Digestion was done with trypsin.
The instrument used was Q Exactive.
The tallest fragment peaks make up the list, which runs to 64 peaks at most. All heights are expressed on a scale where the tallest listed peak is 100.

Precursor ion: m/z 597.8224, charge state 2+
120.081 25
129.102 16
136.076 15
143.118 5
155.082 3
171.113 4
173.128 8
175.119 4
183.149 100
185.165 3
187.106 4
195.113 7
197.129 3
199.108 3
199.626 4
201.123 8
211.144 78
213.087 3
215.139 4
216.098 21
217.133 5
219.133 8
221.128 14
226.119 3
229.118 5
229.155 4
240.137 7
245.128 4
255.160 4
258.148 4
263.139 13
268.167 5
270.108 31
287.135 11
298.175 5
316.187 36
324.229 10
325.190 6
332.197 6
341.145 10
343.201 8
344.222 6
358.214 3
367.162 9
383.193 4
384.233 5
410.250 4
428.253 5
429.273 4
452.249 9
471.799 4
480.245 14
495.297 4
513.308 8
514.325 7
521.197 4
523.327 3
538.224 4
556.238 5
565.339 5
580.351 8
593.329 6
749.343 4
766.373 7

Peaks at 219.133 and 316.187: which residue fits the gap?
Gap: 97.054 | Match: proline (P) | Residue mass: 97.053

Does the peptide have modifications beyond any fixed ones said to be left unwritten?
No, none.

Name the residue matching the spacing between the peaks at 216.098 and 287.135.
A residue mass of 71.037, that of alanine (A), matches the observed gap of 71.037.

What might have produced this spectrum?
TNAPGDPIIPIS, probability 99%

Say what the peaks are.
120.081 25 none
129.102 16 none
136.076 15 none
143.118 5 none
155.082 3 none
171.113 4 none
173.128 8 none
175.119 4 none
183.149 100 none
185.165 3 none
187.106 4 none
195.113 7 none
197.129 3 none
199.108 3 none
199.626 4 none
201.123 8 y2-18
211.144 78 none
213.087 3 none
215.139 4 none
216.098 21 b2
217.133 5 none
219.133 8 y2
221.128 14 none
226.119 3 APG internal
229.118 5 none
229.155 4 none
240.137 7 none
245.128 4 none
255.160 4 none
258.148 4 none
263.139 13 none
268.167 5 none
270.108 31 b3-17
287.135 11 b3
298.175 5 y3-18
316.187 36 y3
324.229 10 PII internal
325.190 6 none
332.197 6 none
341.145 10 APGD internal
343.201 8 none
344.222 6 none
358.214 3 none
367.162 9 b4-17
383.193 4 GDPI internal
384.233 5 none
410.250 4 none
428.253 5 none
429.273 4 y4
452.249 9 none
471.799 4 none
480.245 14 PGDPI internal
495.297 4 none
513.308 8 none
514.325 7 none
521.197 4 none
523.327 3 none
538.224 4 b6-18
556.238 5 b6
565.339 5 none
580.351 8 none
593.329 6 PGDPII internal
749.343 4 b8-17
766.373 7 b8

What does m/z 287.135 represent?
That peak, m/z 287.135, is b3: the first 3 residues (TNA), charge 1+.

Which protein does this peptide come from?
Obg-like ATPase 1 (AA0117_g406, A0A177DR45, Alternaria alternata), residues 254 to 265.